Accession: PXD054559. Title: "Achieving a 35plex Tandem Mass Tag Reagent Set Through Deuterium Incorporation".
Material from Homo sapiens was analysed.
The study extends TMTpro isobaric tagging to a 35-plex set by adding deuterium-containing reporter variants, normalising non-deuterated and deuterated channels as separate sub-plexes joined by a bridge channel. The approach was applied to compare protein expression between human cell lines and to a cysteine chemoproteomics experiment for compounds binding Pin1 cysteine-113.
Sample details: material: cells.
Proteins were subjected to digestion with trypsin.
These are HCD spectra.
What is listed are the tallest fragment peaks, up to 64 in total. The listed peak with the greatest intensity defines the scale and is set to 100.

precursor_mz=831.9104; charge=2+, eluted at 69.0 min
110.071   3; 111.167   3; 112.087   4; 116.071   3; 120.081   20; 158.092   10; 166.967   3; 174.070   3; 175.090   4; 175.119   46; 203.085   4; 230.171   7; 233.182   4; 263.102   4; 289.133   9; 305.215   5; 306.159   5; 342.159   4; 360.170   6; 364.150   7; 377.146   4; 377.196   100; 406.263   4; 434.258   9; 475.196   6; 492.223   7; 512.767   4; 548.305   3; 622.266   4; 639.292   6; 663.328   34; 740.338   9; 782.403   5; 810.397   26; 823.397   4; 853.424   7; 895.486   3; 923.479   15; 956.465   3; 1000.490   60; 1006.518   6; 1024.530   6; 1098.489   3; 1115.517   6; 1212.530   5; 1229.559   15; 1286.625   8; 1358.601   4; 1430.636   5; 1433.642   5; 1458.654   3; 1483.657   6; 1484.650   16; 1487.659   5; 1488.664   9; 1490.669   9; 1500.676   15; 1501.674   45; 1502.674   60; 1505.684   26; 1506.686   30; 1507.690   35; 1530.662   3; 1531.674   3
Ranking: {"(tmtpro)-ENDFLTFDAMR": "secure"}
Modifications: a TMTpro tag on the N-terminus
Elemental formula: C67[13C]7H112N16[15N]2O23S
Monoisotopic mass: 1661.8044 Da
Matched intensity: 60%
Bonds covered: 10 of 10
Source protein: General transcription and DNA repair factor IIH helicase subunit XPD (ERCC2, P18074)
Location: 648-658
Species: Homo sapiens
Precursor neutral mass: 1661.806 Da
Residues whose order the peaks leave open: none
Assigned peaks: immonium R-NH3 (112.087), immonium F (120.081), y1-NH3 (158.092), internal-AM-CO (175.090), y1 (175.119), internal-AM (203.085), internal-DF (263.102), y2-NH3 (289.133), whole tag (305.215), y2 (306.159), y3-NH3 (360.170), internal-TFD (364.150), internal-NDF (377.146), y3 (377.196), a1 (406.263), b1 (434.258), y4-NH3 (475.196), y4 (492.223), b2 (548.305), y5-NH3 (622.266), y5 (639.292), b3 (663.328), y6 (740.338), a4 (782.403), b4 (810.397), precursor-NH3(2+) (823.397), y7 (853.424), a5 (895.486), b5 (923.479), y8 (1000.490), b6-H2O (1006.518), b6 (1024.530), y9-NH3 (1098.489), y9 (1115.517), y10-NH3 (1212.530), y10 (1229.559), b8 (1286.625)